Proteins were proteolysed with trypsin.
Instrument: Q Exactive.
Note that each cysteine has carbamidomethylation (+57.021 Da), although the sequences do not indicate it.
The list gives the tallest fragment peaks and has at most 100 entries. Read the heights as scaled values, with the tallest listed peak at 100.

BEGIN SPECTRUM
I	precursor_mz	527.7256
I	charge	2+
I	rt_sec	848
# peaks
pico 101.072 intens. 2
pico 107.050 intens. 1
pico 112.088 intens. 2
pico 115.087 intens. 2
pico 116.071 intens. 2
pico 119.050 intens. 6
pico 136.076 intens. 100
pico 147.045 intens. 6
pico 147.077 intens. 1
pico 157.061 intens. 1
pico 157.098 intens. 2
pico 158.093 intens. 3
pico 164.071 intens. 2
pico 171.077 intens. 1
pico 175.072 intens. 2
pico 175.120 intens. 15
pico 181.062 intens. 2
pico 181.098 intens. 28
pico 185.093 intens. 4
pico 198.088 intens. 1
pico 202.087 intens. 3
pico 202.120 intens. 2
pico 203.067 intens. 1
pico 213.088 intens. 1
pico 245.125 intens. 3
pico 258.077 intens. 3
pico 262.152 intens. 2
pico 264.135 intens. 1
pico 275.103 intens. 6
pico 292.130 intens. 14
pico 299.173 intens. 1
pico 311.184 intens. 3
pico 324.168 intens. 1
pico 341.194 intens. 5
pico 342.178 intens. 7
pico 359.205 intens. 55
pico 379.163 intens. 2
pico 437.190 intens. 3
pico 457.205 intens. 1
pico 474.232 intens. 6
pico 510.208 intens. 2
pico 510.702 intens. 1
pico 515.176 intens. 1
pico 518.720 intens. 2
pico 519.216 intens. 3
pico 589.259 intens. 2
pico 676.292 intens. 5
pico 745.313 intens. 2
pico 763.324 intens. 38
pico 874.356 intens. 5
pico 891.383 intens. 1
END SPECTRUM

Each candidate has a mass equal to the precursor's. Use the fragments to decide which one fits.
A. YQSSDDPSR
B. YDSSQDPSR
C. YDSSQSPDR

Answer: A
Matched b and y ions stand at 10 for A, 5 for B and 3 for C.

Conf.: 99%
Assignments:
136.08	imm(Y)
359.21	y3
763.32	y7
175.12	y1
292.13	b2
342.18	y3-NH3
275.10	b2-NH3
474.23	y4
676.29	y6
341.19	y3-H2O
874.36	y8-NH3
185.09	internal PS
158.09	y1-NH3
245.13	y2-NH3
519.22	precursor-NH3^2+
437.19	y8-H2O^2+
589.26	y5
157.10	internal PS-CO
745.31	y7-H2O
518.72	precursor-H2O^2+
112.09	imm(R-NH3)
262.15	y2
101.07	imm(Q)
175.07	internal SS
379.16	b3
147.08	internal SS-CO
891.38	y8
157.06	internal SS-H2O
457.21	y4-NH3
203.07	internal SD
264.14	a2
213.09	internal DP